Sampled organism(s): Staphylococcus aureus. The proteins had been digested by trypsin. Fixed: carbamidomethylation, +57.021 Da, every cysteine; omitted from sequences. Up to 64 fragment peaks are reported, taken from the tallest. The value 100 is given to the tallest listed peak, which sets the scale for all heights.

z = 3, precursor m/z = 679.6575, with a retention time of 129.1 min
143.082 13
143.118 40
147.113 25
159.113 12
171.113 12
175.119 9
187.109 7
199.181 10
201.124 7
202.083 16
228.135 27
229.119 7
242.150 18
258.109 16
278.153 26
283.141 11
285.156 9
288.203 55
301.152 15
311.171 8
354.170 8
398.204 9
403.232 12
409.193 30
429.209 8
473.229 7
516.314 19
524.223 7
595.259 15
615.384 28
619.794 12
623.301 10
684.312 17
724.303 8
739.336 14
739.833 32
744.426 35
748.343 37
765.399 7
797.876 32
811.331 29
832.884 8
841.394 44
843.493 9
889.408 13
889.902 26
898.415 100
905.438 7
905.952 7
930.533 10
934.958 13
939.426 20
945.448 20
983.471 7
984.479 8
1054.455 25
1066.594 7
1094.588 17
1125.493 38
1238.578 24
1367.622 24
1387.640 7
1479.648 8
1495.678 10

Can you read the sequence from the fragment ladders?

Charge 3+ and m/z 679.6575 put the neutral mass of the precursor at 2035.951 Da.

y series | from C-terminus | start H2O + H+ (19.018):
y1 147.113: +128.095 = K
y2 278.153: +131.040 = M
y3 409.193: +131.040 = M
y4 524.223: +115.030 = D
y5 595.259: +71.036 = A
y6 724.303: +129.044 = E
y7 811.331: +87.028 = S
y8 939.426: +128.095 = K
y9 1054.455: +115.029 = D
y10 1125.493: +71.038 = A
y11 1238.578: +113.085 = L/I
y12 1367.622: +129.044 = E
y13 1495.678: +128.056 = Q
From the last y ion to the intact peptide (MH+): 541.28 = residues left unassigned

Together the steps give {541.28}QELADKSEADMMK, with each open stretch written as its mass. Each L may be isoleucine.

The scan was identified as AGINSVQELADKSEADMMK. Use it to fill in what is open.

AGINSV accounts for the 541.28 gap (calc. 541.286).
Peptide mass: 2035.955 Da (calculated).

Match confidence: 0.99
Marked peaks:
  147.113 y1
  278.153 y2
  409.193 y3
  524.223 y4
  595.259 y5
  724.303 y6
  811.331 y7
  939.426 y8
  1054.455 y9
  1125.493 y10
  1238.578 y11
  619.794 y11++
  1367.622 y12
  684.312 y12++
  1495.678 y13
  748.343 y13++
  797.876 y14++
  841.394 y15++
  898.415 y16++
  983.471 y18++
  242.150 b3
  739.336 y13-H2O++
  739.833 y13-NH3++
  832.884 y15-NH3++
  889.408 y16-H2O++
  889.902 y16-NH3++
  143.118 int. GI-CO
  159.113 int. SV-CO
  171.113 int. GI
  187.109 int. SV
  202.083 int. NS
  228.135 int. IN
  258.109 int. QE
  283.141 int. NSV-H2O
  285.156 int. GIN
  301.152 int. NSV
  429.209 int. NSVQ
Likely interfering peptide: AAEELEKDGYSVEVIDLR (3+, m/z 679.34): b2 143.082, y1 175.119, y2 288.203, y3 403.232, y4 516.314, y5 615.384, y6 744.426, y7 843.493, y8 930.533